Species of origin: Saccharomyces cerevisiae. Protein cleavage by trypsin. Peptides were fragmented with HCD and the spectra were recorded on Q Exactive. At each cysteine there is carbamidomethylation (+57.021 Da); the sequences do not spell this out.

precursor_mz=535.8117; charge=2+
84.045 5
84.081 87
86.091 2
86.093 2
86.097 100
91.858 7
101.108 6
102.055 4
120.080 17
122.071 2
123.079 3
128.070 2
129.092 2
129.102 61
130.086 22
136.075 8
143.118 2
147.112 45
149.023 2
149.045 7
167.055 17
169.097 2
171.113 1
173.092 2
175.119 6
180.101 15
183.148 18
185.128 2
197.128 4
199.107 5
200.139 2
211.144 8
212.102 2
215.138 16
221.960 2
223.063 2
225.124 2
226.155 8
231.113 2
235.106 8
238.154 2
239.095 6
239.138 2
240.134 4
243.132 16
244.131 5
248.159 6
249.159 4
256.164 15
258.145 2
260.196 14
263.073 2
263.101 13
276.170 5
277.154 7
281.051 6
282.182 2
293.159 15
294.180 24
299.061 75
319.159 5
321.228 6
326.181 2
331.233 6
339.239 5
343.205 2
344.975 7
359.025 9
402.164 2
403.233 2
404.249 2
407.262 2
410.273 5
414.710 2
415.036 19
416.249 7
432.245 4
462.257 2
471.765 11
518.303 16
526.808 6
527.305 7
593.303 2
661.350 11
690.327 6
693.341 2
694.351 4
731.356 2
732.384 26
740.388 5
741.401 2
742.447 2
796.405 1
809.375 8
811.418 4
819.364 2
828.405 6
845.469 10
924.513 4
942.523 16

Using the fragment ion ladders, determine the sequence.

The precursor appears at m/z 535.8117 with charge 2+; its neutral mass is 1069.609 Da.

y ions read from the C-terminal end; the starting point is water plus a proton (19.018):
y1 147.112: +128.094 = K
y2 260.196: +113.084 = L/I
y3 331.233: +71.037 = A
y 661.350: +330.117 = unidentified residues
y 732.384: +71.034 = A
y 845.469: +113.085 = L/I
y 942.523: +97.054 = P
MH+ - last y ion: 128.09 = K

Beginning at a proton (1.007), read the b ions from the N-terminus:
b2 226.155: +225.148 = perhaps K + P (order unknown)
b3 339.239: +113.084 = L/I
b4 410.273: +71.034 = A
b 740.388: +330.115 = unidentified residues
b 924.513: +184.125 = perhaps A + L/I (order unknown)
Taking water and the last b ion from MH+ leaves 128.09 = K

These singly charged ions give only part of the sequence: KPLA[gap 330.115]ALK. Any L could be I.

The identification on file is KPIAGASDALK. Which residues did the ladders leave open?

GASD accounts for the 330.115 gap (calc. 330.118).
Whole peptide: calculated 1069.613 Da, measured 1069.609.

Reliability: near certain, 99%
Annotated peaks: [(84.081, "imm. K-17"), (86.097, "imm. L/I"), (101.108, "a1"), (129.102, "y1-18"), (130.086, "y1-17"), (147.112, "y1"), (226.155, "b2"), (258.145, "y5-18^2"), (260.196, "y2"), (282.182, "internal PIA"), (321.228, "b3-18"), (331.233, "y3"), (339.239, "b3"), (410.273, "b4"), (471.765, "y10^2"), (526.808, "prec-18^2"), (527.305, "prec-18^2 13C"), (661.350, "y7"), (732.384, "y8"), (740.388, "b8"), (845.469, "y9"), (924.513, "b10"), (942.523, "y10")]